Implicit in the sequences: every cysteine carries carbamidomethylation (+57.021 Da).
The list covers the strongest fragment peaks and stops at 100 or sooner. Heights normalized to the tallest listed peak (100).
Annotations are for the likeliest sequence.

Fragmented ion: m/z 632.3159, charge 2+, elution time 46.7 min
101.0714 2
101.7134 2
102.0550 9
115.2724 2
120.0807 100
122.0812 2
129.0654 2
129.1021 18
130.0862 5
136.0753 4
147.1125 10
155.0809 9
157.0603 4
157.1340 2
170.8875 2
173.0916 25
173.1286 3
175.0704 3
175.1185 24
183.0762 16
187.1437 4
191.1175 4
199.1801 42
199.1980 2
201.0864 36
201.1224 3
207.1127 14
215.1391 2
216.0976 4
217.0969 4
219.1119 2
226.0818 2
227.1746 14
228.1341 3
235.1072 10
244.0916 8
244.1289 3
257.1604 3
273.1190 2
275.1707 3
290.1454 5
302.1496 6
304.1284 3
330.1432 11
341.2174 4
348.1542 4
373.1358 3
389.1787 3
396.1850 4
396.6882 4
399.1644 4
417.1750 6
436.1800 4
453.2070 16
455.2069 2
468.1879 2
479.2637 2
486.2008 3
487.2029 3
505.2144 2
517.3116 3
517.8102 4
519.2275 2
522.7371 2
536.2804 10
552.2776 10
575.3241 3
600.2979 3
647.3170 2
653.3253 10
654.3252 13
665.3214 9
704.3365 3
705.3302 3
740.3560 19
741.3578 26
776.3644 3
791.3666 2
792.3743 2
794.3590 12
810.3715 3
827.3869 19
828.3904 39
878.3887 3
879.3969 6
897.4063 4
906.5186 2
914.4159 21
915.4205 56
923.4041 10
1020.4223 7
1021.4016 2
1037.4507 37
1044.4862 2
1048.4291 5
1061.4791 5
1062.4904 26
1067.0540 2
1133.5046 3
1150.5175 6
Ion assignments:
147.1125 y1 +K
275.1707 y2 +Q
479.2637 y4 +GF
536.2804 y5 +G
665.3214 y6 +E
794.3590 y7 +E
923.4041 y8 +E
1037.4507 y9 +N
519.2275 y9++
227.1746 b2 +LL
341.2174 b3 +N
129.1021 y1-H2O
130.0862 y1-NH3
257.1604 y2-H2O
647.3170 y6-H2O
453.2070 y8-H2O++
1020.4223 y9-NH3
1133.5046 y10-NH3
199.1801 a2
226.0818 int. EGG-H2O
244.0916 int. EGG
373.1358 int. NEE
101.0714 immonium Q
102.0550 immonium E
120.0807 immonium F
Top hit: LLNEEEGGFQK
Estimated probability: 99%
PTMs: none
Chemical formula: C55H86N14O20
Error: +2.3 ppm
Share of listed intensity explained: 37%
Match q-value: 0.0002
Precursor neutral mass: 1262.617 Da
Order not shown by the fragments: G8-F9
Probably co-isolated: EAFSSSTVYDR/2 at m/z 631.29, with y1 175.1185, b2 201.0864, y2 290.1454, b3 348.1542, y4 552.2776, y5 653.3253, y6 740.3560, y7 827.3869, y8 914.4159, y9 1061.4791

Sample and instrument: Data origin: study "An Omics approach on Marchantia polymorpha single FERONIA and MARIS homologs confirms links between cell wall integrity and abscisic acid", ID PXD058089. Sampled organism(s): Marchantia polymorpha. Experimental condition: run type: fraction series; material: thallus with rhizoids; pooled conditions: Tak-1, Tak-2, Mpfer-1, Mpmri-1; extract: strong cation exchange fractionation; fraction: SCX fraction 6. Digestion enzyme: trypsin. Which instrument and fragmentation? Q Exactive Plus and HCD.